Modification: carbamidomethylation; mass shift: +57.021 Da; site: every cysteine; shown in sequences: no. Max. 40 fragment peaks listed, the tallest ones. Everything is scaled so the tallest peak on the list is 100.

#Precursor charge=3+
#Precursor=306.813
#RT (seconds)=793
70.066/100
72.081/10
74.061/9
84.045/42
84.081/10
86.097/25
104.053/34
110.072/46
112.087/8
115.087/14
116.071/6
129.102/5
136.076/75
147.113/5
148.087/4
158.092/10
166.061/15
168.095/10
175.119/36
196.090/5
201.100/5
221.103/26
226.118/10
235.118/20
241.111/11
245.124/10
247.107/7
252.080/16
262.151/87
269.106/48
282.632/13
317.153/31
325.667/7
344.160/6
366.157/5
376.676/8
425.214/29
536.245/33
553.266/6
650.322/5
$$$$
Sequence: MHPQYSR
Assignment confidence: very strong, 99%
Bond coverage: 5 of 6
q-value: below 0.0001
From protein: Hexokinase-1 (Hk1, P17710)
Location: 475-481
Taxon: Mus musculus
Precursor neutral mass: 917.417 Da
Annotated peaks: 70.07: immonium P; 84.05: immonium Q-17; 104.05: immonium M; 110.07: immonium H; 112.09: immonium R-17; 136.08: immonium Y; 158.09: y(1)-17; 175.12: y(1); 226.12: internal PQ; 235.12: internal HP; 241.11: a(2); 245.12: y(2)-17; 262.15: y(2); 269.11: b(2); 317.15: y(5)-17^2+; 325.67: y(5)^2+; 366.16: b(3); 425.21: y(3); 536.25: y(4)-17; 650.32: y(5)

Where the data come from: Source organism: Mus musculus. Recorded for this sample: material: retina; genotype: wild type; health: healthy; time: postnatal day 38; setting: dark rearing to postnatal day 28, then cyclic light rearing for 9 days; sex: male. Protein digestion was performed with trypsin. These are HCD spectra acquired on Q Exactive.